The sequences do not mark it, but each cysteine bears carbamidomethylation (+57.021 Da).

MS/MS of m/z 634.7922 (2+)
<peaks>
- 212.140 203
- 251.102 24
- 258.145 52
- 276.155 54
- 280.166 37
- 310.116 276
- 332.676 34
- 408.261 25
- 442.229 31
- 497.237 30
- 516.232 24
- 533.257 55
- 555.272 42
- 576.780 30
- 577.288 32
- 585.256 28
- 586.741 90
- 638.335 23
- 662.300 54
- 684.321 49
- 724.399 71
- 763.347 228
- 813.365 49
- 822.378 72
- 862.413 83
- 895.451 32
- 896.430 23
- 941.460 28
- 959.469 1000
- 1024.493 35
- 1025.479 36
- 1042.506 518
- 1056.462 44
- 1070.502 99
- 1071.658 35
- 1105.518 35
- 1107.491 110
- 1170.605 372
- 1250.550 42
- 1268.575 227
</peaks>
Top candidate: KT(+79.97)PVTEQEEK, probability 99%
Calculated monoisotopic mass: 1267.5697 Da
Precursor mass error: +0.1 ppm
Bonds covered: 6 of 9
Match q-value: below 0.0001
Taxon: Homo sapiens
Precursor neutral mass: 1267.570 Da
Ion assignments:
b(2)-H3PO4	212.14
y(2)-H2O	258.15
y(2)	276.16
b(2)	310.12
b(4)-H3PO4	408.26
y(4)-NH3	516.23
y(4)	533.26
y(5)	662.30
int PVTEQE	684.32
y(6)	763.35
y(7)	862.41
b(8)-H3PO4	895.45
y(8)-H2O	941.46
y(8)	959.47
b(9)-H3PO4	1024.49
y(9)-H3PO4	1042.51
precursor	1268.58

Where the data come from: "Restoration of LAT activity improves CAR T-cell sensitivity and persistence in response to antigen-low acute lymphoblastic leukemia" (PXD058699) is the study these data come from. The analysed material came from Homo sapiens. The proteins had been digested by trypsin. The peptides were measured on Q Exactive HF-X. The software merged each recognised isotope cluster into one peak at charge 1.